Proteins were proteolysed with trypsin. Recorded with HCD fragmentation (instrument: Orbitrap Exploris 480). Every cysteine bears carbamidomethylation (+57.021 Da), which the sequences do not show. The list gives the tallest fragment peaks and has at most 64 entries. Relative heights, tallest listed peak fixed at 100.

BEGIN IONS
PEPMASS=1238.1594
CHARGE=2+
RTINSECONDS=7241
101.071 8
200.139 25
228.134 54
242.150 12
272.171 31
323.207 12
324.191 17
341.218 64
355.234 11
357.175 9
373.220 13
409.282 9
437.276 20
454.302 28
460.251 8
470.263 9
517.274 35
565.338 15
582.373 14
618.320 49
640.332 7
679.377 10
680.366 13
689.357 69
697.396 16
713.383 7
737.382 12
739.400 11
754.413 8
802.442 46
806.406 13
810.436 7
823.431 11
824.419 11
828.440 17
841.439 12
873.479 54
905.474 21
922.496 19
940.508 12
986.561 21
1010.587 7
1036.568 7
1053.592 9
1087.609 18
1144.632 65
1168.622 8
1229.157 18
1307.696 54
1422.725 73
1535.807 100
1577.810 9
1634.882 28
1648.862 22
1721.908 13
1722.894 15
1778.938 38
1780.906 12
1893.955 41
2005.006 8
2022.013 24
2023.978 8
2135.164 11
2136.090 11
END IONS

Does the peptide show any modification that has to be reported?
Nope.

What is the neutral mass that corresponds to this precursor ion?
Computed: 2474.304 Da. Method: (m/z − 1.00728) × 2.

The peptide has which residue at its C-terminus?
That is arginine (R).

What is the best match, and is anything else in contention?
QVLLQDGSVLDYGTLALATGSTPR - confident, 99%

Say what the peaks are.
272.171	y2 +PR
373.220	y3 +T
460.251	y4 +S
517.274	y5 +G
618.320	y6 +T
689.357	y7 +A
802.442	y8 +L
873.479	y9 +A
986.561	y10 +L
1087.609	y11 +T
1144.632	y12 +G
1307.696	y13 +Y
1422.725	y14 +D
1535.807	y15 +L
1634.882	y16 +V
1721.908	y17 +S
1778.938	y18 +G
1893.955	y19 +D
2022.013	y20 +Q
228.134	b2 +QV
341.218	b3 +L
454.302	b4 +L
754.413	b7 +QDG
841.439	b8 +S
940.508	b9 +V
1053.592	b10 +L
1168.622	b11 +D
323.207	b3-H2O
324.191	b3-NH3
437.276	b4-NH3
565.338	b5-NH3
679.377	b6-H2O
680.366	b6-NH3
737.382	b7-NH3
823.431	b8-H2O
824.419	b8-NH3
922.496	b9-H2O
1036.568	b10-NH3
101.071	a1
200.139	a2
1229.157	parent-H2O^2
242.150	int(LQ)
355.234	int(LLQ)
357.175	int(LQD)
470.263	int(LLQD)

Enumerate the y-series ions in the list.
y2, y3, y4, y5, y6, y7, y8, y9, y10, y11, y12, y13, y14, y15, y16, y17, y18, y19 and y20.

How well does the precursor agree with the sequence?
The error is +1.0 ppm, given a calculated m/z of 1238.1581.